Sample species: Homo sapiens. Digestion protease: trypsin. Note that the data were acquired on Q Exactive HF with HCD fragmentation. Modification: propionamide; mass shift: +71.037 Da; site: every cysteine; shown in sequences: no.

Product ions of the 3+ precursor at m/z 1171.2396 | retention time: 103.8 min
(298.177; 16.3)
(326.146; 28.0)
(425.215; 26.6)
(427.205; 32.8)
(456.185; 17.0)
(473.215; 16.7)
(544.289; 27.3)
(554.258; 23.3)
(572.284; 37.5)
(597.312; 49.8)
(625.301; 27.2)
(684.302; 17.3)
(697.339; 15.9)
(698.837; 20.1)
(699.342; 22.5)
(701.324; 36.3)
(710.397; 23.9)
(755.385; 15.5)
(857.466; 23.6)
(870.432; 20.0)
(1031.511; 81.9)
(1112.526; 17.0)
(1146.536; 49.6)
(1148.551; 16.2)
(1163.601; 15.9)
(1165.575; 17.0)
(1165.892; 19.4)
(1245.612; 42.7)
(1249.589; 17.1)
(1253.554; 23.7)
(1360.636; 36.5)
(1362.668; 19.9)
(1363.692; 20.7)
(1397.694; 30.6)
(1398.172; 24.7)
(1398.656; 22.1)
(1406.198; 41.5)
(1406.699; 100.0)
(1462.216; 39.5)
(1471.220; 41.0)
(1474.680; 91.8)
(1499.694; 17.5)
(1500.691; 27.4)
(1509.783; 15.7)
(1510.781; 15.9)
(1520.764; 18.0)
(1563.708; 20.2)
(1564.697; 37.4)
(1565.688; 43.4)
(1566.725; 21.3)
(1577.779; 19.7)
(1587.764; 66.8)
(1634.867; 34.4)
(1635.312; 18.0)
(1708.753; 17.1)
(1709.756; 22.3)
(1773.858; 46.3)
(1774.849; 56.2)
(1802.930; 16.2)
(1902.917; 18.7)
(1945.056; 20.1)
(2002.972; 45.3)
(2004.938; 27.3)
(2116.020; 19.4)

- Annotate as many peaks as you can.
  427.205	y3 +HDR
597.312	y5 +GL
710.397	y6 +L
857.466	y7 +F
1031.511	y8 +C
1146.536	y9 +D
1245.612	y10 +V
1360.636	y11 +D
1474.680	y12 +N
1587.764	y13 +L
1773.858	y14 +W
2002.972	y16 +TQ
2116.020	y17 +I
1406.198	y23++
473.215	b4
572.284	b5 +V
701.324	b6 +E
1112.526	b10
1249.589	b11 +H
625.301	b11++
698.837	b12++ +F
755.385	b13++ +I
1397.694	y23-NH3++
1462.216	y24-NH3++
456.185	b4-NH3
684.302	b6-NH3
544.289	a5
1165.575	p-NH3+++
298.177	PVT internal
326.146	PNN internal
425.215	PNNV internal
554.258	PNNVE internal
699.342	b12++ M+1
1406.699	y23++ M+1
1774.849	y14 M+1

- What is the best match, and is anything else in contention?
  FPNNVEPVTNHFITQWLNDVDCFLGLHDR
ID confidence: confident

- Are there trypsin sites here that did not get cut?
  It has none.